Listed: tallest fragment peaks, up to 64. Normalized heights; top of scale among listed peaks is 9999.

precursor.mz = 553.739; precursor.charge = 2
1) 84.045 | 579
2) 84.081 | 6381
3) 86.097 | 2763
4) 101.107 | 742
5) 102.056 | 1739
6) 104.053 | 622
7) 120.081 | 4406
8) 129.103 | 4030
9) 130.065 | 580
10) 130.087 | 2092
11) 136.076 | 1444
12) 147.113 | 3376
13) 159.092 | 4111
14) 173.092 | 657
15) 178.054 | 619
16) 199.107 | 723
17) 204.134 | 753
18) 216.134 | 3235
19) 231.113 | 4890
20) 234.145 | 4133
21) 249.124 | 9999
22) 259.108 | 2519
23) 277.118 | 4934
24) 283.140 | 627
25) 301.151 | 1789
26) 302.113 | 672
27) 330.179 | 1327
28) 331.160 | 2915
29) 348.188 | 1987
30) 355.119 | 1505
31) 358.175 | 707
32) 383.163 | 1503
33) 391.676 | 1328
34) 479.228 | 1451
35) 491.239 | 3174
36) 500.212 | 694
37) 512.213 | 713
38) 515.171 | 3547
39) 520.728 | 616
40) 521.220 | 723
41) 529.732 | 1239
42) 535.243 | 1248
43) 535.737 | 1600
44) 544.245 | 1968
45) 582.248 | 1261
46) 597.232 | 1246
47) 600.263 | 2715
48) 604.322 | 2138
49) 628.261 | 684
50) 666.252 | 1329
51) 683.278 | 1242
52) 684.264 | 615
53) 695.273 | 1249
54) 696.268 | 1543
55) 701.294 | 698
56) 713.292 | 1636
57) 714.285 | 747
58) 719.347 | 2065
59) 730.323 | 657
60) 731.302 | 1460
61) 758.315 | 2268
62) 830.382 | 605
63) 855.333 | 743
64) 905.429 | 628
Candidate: EFVDLMNSK with an aluminium ion in place of three protons (+23.958 Da) (unlocalised), fairly confident, 90%
From protein: Gamma-butyrobetaine dioxygenase (BBOX1, O75936)
Precursor neutral mass: 1105.463 Da
Annotated peaks: 84.045 -> E-H2O immonium | 84.081 -> K-NH3 immonium | 86.097 -> L/I immonium | 101.107 -> K immonium | 102.056 -> a1+ | 104.053 -> M immonium | 120.081 -> F immonium | 129.103 -> y1-H2O+ | 130.087 -> y1-NH3+ | 147.113 -> y1+ | 216.134 -> y2-H2O+ | 231.113 -> y4-H2O++ | 234.145 -> y2+ | 249.124 -> a2+ | 259.108 -> b2-H2O+ | 277.118 -> b2+ | 330.179 -> y3-H2O+ | 331.160 -> y3-NH3+ | 348.188 -> y3+ | 358.175 -> b3-H2O+ | 479.228 -> y4+ | 515.171 -> b4+ | 600.263 -> a5+ | 628.261 -> b5+ | 713.292 -> y6-H2O+ | 731.302 -> y6+ | 855.333 -> b7-H2O+

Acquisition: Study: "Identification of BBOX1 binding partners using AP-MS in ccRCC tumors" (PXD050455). Organism of origin: Homo sapiens. The protease used was trypsin. Instrument = Q Exactive HF; fragmentation = HCD.